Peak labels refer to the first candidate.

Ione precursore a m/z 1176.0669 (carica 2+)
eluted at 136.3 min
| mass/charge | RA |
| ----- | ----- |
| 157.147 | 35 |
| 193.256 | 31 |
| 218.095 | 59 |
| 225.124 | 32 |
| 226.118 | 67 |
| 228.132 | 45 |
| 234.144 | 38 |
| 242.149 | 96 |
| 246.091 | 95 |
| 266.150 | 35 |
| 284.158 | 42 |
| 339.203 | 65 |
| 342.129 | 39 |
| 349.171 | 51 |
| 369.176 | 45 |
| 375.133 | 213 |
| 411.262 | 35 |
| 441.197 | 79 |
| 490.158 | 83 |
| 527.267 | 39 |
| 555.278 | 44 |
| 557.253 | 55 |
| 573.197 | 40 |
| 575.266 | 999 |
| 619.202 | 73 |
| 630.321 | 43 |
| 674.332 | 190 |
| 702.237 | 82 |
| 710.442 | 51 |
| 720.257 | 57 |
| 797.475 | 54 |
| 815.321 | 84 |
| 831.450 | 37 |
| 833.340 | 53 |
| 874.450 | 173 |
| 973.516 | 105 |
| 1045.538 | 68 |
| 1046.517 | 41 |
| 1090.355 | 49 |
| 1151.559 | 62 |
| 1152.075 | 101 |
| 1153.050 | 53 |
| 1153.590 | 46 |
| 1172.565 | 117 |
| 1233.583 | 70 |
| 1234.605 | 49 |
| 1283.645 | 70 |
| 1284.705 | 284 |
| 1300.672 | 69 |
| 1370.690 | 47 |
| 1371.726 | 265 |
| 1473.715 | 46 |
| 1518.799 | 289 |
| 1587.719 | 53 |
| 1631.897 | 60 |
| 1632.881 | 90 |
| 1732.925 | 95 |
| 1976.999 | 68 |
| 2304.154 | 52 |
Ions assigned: 234.144 is y2; 349.171 is y3; 575.266 is y5; 674.332 is y6; 874.450 is y8; 973.516 is y9; 1284.705 is y12; 1371.726 is y13; 1518.799 is y14; 1631.897 is y15; 1732.925 is y16; 1976.999 is y18; 246.091 is b2; 375.133 is b3; 490.158 is b4; 619.202 is b5; 833.340 is b7; 557.253 is y5-H2O; 702.237 is b6-H2O; 815.321 is b7-H2O; 218.095 is a2; 342.129 is int. PED; 411.262 is int. PTIV; 441.197 is int. VPED
Matches:
* C[+71.0371]AEDETIFSPTIVSLVPEDSK [75%]
Neutral mass: 2350.119 Da

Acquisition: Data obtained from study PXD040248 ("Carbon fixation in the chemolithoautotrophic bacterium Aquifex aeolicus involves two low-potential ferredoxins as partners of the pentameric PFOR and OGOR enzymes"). The sample was sourced from Aquifex aeolicus. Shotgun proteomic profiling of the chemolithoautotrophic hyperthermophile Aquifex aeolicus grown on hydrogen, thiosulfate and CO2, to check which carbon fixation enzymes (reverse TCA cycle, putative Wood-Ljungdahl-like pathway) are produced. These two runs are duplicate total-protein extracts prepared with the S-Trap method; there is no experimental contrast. Conditions of this sample: strain: VF5; material: cells; medium: SME mineral medium with H2/CO2 and thiosulfate; time: late exponential phase; extract: soluble fraction. Digestion was done with trypsin. Note that the data were acquired on Q Exactive with HCD fragmentation.